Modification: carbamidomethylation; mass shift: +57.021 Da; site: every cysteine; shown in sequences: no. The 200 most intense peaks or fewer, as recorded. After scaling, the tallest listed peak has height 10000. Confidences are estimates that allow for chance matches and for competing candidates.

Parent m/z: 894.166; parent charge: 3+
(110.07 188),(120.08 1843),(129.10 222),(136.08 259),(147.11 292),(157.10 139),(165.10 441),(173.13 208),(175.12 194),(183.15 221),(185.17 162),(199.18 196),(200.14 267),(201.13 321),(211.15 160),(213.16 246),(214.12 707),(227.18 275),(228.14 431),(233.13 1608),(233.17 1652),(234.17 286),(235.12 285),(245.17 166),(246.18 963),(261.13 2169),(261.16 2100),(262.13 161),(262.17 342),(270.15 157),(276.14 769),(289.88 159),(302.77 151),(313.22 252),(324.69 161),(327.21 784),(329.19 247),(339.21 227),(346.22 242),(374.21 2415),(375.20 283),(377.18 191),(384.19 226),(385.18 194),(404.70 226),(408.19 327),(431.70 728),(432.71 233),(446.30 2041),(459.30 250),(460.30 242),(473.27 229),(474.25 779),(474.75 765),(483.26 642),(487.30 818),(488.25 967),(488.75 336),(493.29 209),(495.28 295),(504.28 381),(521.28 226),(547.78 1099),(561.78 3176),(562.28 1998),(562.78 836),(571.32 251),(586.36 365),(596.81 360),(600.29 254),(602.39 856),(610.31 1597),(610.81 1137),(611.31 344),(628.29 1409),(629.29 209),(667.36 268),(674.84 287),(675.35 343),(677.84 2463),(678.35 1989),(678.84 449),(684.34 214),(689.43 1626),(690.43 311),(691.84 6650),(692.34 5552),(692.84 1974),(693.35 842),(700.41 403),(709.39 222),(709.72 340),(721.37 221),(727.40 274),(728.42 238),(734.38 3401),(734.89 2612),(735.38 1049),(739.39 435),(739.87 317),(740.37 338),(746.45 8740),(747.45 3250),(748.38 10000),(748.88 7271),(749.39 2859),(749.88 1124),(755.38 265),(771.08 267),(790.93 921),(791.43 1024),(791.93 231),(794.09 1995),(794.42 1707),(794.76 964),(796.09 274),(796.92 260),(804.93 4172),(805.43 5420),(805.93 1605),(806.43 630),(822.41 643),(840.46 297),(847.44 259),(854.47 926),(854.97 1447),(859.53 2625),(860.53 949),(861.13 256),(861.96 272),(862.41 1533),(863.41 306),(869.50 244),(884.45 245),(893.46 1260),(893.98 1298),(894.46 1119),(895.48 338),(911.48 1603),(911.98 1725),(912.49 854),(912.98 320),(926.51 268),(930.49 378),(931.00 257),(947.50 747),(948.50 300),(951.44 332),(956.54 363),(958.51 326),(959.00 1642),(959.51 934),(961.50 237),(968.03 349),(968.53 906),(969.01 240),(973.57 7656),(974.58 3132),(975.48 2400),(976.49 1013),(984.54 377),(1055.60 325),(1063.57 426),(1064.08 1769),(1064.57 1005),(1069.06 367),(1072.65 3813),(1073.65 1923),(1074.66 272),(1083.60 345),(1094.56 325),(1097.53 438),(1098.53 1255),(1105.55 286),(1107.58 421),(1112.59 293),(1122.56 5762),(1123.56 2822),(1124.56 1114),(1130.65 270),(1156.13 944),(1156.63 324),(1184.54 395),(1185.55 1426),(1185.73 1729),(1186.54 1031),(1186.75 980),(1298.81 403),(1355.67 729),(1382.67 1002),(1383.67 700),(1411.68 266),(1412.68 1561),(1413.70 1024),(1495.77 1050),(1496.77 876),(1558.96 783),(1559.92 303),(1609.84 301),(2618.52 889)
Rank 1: FQTNHPHIFPYLLVNIGSGVSIVK (prob. 0.99)
Chemical formula: C127H194N32O32 | Protein match: 4'-phosphopantetheine phosphatase (PANK4, Q9NVE7) | Species: Homo sapiens | Observed mass: 2679.476 Da
Ions assigned: y1 = 147.11; y2 = 246.18; y4 = 446.30; y6 = 602.39; y7 = 689.43; y8 = 746.45; y9 = 859.53; y10 = 973.57; y10++ = 487.30; y11 = 1072.65; y12 = 1185.73; y13 = 1298.81; y15 = 1558.96; b2 = 276.14; b3 = 377.18; b5 = 628.29; b7 = 862.41; b7++ = 431.70; b8 = 975.48; b8++ = 488.25; b9 = 1122.56; b9++ = 561.78; b10++ = 610.31; b11 = 1382.67; b11++ = 691.84; b12 = 1495.77; b12++ = 748.38; b13++ = 804.93; b14++ = 854.47; b15++ = 911.48; b16++ = 968.03; y1-H2O = 129.10; y10-NH3 = 956.54; y11-NH3 = 1055.60; b12-H2O++ = 739.39; b12-NH3++ = 739.87; a5 = 600.29; a8 = 947.50; a9 = 1094.56; internal GV = 157.10; internal SI-CO = 173.13; internal LV-CO = 185.17; internal LL-CO = 199.18; internal NI-CO = 200.14; internal SI = 201.13; internal LV = 213.16; internal VN = 214.12; internal LL = 227.18; internal NI = 228.14; internal PY-CO = 233.13; internal IF-CO = 233.17; internal HP = 235.12; internal PY = 261.13; internal IF = 261.16; internal LVN = 327.21; internal PYL = 374.21; internal FPY = 408.19; internal IFPY = 521.28; internal PYLLV = 586.36; internal PYLLVN = 700.41; Imm-H = 110.07; Imm-F = 120.08; Imm-Y = 136.08; internal IF-CO M+1 = 234.17; internal PY M+1 = 262.13; internal IF M+1 = 262.17; b8++ M+1 = 488.75; b9++ M+1 = 562.28; b9++ M+2 = 562.78; b10++ M+1 = 610.81; b10++ M+2 = 611.31; b5 M+1 = 629.29; y7 M+1 = 690.43; b11++ M+1 = 692.34; b11++ M+2 = 692.84; b11++ M+3 = 693.35; b12-NH3++ M+1 = 740.37; y8 M+1 = 747.45; b12++ M+1 = 748.88; b12++ M+2 = 749.39; b12++ M+3 = 749.88; b13++ M+1 = 805.43; b13++ M+2 = 805.93; b13++ M+3 = 806.43; b14++ M+1 = 854.97; b7 M+1 = 863.41; b15++ M+1 = 911.98; b15++ M+2 = 912.49; a8 M+1 = 948.50; y10 M+1 = 974.58; y11 M+1 = 1073.65; y11 M+2 = 1074.66; b9 M+1 = 1123.56; b9 M+2 = 1124.56; b11 M+1 = 1383.67; b12 M+1 = 1496.77

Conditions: Biological source: Homo sapiens. Proteolysis: trypsin. The fragmentation method was HCD.